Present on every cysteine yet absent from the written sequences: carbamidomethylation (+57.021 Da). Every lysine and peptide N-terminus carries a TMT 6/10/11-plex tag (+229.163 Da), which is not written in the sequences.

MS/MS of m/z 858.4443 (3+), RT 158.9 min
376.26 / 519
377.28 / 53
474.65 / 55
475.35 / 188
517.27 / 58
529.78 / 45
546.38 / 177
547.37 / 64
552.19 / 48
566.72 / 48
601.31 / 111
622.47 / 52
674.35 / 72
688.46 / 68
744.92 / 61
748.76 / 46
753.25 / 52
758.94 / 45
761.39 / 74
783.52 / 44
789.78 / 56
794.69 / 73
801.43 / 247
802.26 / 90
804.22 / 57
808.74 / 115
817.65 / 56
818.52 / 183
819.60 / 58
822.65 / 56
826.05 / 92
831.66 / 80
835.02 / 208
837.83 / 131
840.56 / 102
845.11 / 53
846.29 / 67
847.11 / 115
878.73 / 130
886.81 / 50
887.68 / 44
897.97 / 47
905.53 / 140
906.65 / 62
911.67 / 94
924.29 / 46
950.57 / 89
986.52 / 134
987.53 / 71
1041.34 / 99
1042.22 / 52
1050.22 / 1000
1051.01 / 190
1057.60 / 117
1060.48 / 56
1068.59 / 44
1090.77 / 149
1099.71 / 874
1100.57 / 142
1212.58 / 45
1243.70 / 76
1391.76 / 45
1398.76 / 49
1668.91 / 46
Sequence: GSGGLSIGQAGEFDYSGSQAVK, probability 99%
Calculated mass: 2572.3175 Da
Error: -2.5 ppm
Matched intensity: 72%
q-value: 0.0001
From protein: Carbamoyl-phosphate synthase [ammonia], mitochondrial (Cps1, P07756)
Neutral mass: 2572.311 Da
Peptide ends: one end was not made by the enzyme
Order taken from the database: G1-L5, G8-Q9, G11-E12, F13-D14
Peak assignments:
376.26 / 519 y1
377.28 / 53 y1 isotope
474.65 / 55 ?
475.35 / 188 y2
517.27 / 58 ?
529.78 / 45 ?
546.38 / 177 y3
547.37 / 64 y3 isotope
552.19 / 48 ?
566.72 / 48 ?
601.31 / 111 b5
622.47 / 52 b12++
674.35 / 72 y4
688.46 / 68 b6
744.92 / 61 ?
748.76 / 46 ?
753.25 / 52 ?
758.94 / 45 y12++
761.39 / 74 y5
783.52 / 44 b7-H2O
789.78 / 56 ?
794.69 / 73 y13++
801.43 / 247 b7
802.26 / 90 b7 isotope
804.22 / 57 ?
808.74 / 115 ?
817.65 / 56 ?
818.52 / 183 y6
819.60 / 58 y6 isotope
822.65 / 56 ?
826.05 / 92 b15-H2O++
831.66 / 80 ?
835.02 / 208 b15++
837.83 / 131 ?
840.56 / 102 b8-H2O
845.11 / 53 ?
846.29 / 67 ?
847.11 / 115 ?
878.73 / 130 b16++
886.81 / 50 ?
887.68 / 44 ?
897.97 / 47 b17-H2O++
905.53 / 140 y7
906.65 / 62 y7 isotope
911.67 / 94 ?
924.29 / 46 ?
950.57 / 89 b18++
986.52 / 134 b9
987.53 / 71 b9 isotope
1041.34 / 99 ?
1042.22 / 52 ?
1050.22 / 1000 b20++
1051.01 / 190 ?
1057.60 / 117 b10
1060.48 / 56 ?
1068.59 / 44 y8
1090.77 / 149 b21-H2O++
1099.71 / 874 b21++
1100.57 / 142 ?
1212.58 / 45 ?
1243.70 / 76 b12
1391.76 / 45 ?
1398.76 / 49 ?
1668.91 / 46 b15

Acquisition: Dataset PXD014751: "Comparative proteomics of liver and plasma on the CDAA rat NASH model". The sample was sourced from Rattus norvegicus. Sample conditions: strain: Han Wistar (RjHan:WI); time: 12 weeks on diet; diet: CDAA and CSAA animals mixed in one TMT plex. Enzymatic digestion was performed using trypsin. MS2 spectra: CID, acquired on Orbitrap Fusion Lumos. Expect fragment mass errors of up to 0.5 m/z.